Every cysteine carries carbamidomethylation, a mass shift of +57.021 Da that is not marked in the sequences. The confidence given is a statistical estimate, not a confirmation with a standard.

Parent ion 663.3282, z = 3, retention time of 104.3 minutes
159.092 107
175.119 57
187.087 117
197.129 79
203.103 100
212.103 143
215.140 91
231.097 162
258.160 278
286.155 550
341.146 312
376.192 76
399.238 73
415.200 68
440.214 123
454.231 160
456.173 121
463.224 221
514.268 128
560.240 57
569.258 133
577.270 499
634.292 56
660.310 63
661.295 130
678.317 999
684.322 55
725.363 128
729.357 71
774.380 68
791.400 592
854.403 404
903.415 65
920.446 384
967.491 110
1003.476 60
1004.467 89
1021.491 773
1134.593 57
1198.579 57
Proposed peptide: VWLDPNEITEITNSNSR
Est. probability: 99%
Other candidates: none found
Monoisotopic mass: 1986.9647 Da
Error: -1.0 ppm
Intensity explained: 95%
Backbone bonds with an ion: 13 of 16
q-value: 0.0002
Observed mass: 1986.963 Da
Annotated peaks:
* 175.12 = y1
* 376.19 = y3
* 463.22 = y4
* 577.27 = y5
* 678.32 = y6
* 791.40 = y7
* 920.45 = y8
* 1021.49 = y9
* 286.16 = b2
* 399.24 = b3
* 514.27 = b4
* 725.36 = b6
* 854.40 = b7
* 967.49 = b8
* 560.24 = y5-NH3
* 660.31 = y6-H2O
* 661.30 = y6-NH3
* 774.38 = y7-NH3
* 903.42 = y8-NH3
* 1003.48 = y9-H2O
* 1004.47 = y9-NH3
* 729.36 = y13-NH3(2+)
* 258.16 = a2
* 197.13 = internal-IT-H2O
* 203.10 = internal-TE-CO
* 212.10 = internal-PN
* 215.14 = internal-IT
* 231.10 = internal-TE
* 341.15 = internal-PNE
* 415.20 = internal-WLD
* 440.21 = internal-LDPN
* 454.23 = internal-PNEI
* 456.17 = internal-DPNE
* 684.32 = internal-PNEITE
* 159.09 = imm W

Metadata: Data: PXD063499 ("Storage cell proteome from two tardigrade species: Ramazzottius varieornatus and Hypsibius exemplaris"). The study covers Ramazzottius varieornatus and Hypsibius exemplaris. Recorded for this sample: material: storage cells; treatment: starved 48 h. Enzyme: trypsin. How were the spectra acquired? On Orbitrap Exploris 480, using HCD.